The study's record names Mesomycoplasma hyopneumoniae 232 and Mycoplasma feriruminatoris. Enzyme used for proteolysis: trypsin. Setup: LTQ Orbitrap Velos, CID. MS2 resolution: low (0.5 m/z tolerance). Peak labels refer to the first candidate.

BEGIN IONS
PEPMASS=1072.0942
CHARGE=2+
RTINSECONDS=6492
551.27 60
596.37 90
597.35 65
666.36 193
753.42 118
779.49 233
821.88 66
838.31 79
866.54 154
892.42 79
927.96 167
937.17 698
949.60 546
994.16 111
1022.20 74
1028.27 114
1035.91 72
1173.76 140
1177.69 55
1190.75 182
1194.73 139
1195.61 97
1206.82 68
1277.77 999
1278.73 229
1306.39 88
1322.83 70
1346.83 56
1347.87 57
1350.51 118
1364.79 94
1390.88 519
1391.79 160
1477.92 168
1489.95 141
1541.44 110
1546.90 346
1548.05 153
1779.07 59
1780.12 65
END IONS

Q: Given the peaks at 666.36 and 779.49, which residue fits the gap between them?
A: Spacing 113.13 -> leucine or isoleucine (L/I), residue mass 113.08.

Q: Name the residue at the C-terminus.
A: Lysine, written K.

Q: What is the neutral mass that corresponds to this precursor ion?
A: Evaluating 2 × (m/z − 1.00728) gives 2142.174 Da.

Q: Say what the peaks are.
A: 551.27 (y5), 666.36 (y6), 779.49 (y7), 892.42 (y8), 949.60 (y9), 1190.75 (y11), 1277.77 (y12), 1390.88 (y13), 1489.95 (y14), 1546.90 (y15), 838.31 (y16++), 937.17 (y18++), 994.16 (y19++), 597.35 (b6), 753.42 (b8), 866.54 (b9), 1194.73 (b12), 1364.79 (b14), 1477.92 (b15), 1779.07 (b18), 1173.76 (y11-NH3), 1177.69 (b12-NH3), 1346.83 (b14-H2O), 1347.87 (b14-NH3), 1195.61 (b12 M+1), 1278.73 (y12 M+1), 1391.79 (y13 M+1), 1548.05 (y15 M+1), 1780.12 (b18 M+1)

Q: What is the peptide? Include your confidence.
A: GVNPTQGVISQLGLIDSVAFK - almost certain